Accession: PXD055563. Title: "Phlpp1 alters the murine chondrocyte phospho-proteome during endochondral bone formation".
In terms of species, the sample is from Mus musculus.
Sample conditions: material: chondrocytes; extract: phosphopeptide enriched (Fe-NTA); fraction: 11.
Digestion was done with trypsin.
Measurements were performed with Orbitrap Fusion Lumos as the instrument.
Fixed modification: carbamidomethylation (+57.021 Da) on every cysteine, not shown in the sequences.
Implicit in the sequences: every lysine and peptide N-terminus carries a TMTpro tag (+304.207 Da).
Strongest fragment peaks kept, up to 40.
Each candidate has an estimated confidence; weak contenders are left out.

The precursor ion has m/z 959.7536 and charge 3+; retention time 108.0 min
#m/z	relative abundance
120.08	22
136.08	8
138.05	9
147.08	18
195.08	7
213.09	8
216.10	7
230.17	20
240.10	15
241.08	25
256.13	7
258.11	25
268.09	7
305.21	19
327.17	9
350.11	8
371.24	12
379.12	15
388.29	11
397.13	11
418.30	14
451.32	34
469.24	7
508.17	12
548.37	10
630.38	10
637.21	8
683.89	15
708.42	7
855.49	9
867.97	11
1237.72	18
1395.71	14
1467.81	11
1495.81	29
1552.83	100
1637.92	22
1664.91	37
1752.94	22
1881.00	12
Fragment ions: 147.08 (y1) | 418.30 (b1) | 1237.72 (b5) | 683.89 (b6++) | 1495.81 (b7) | 1552.83 (b8) | 1752.94 (b10) | 1881.00 (b11) | 258.11 (y2-H2O) | 867.97 (b10-H2O++) | 1467.81 (a7) | 305.21 (cleaved tag)
Sequence: LEKEEEEGISQES[+79.9663]S[+79.9663]EEEQ
Conf.: possible, 55%
Alternative assignments: LEKEEEEGIS[+79.9663]QESS[+79.9663]EEEQ (unlikely, 20%); LEKEEEEGIS[+79.9663]QES[+79.9663]SEEEQ (unlikely, 15%)
Positional isomers that this scan does not fully resolve.
Observed mass: 2876.239 Da